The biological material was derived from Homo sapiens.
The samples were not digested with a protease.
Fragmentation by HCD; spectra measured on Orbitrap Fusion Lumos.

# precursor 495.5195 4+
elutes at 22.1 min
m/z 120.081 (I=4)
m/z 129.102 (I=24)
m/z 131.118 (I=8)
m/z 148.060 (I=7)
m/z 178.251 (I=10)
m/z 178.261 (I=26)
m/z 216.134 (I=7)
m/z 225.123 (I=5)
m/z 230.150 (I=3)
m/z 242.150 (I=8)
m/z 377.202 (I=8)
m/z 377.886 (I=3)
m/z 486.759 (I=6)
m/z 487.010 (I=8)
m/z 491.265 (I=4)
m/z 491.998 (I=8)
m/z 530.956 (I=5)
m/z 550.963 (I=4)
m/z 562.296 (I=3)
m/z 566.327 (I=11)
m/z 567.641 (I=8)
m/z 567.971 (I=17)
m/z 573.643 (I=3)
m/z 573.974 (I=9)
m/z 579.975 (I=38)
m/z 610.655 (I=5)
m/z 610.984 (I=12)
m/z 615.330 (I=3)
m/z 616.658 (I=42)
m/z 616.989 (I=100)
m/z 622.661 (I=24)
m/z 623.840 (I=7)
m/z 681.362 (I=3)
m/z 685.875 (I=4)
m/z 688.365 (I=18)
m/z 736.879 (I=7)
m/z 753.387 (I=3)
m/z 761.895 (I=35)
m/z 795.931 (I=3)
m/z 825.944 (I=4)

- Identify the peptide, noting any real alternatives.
  IQSKFEDLNKRKDTKE [very high, 99%]

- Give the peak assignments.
  148.060: y1+, 377.202: y3+, 566.327: y9++, 377.886: y9+++, 623.840: y10++, 688.365: y11++, 761.895: y12++, 825.944: y13++, 550.963: y13+++, 579.975: y14+++, 622.661: y15+++, 242.150: b2+, 615.330: y10-NH3++, 753.387: y12-NH3++, 225.123: b2-NH3+, 491.265: p-NH3++++, 120.081: imm. F

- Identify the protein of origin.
  Guanine nucleotide-binding protein G(i) subunit alpha-2 (GNAI2, P04899), residues 304 to 319.

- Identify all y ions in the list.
  y1, y3, y9, y10, y11, y12, y13, y14 and y15.

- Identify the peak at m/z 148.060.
  The peak at m/z 148.060 comes from y1+, that is, the last residue (E), charge 1+.

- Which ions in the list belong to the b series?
  b2.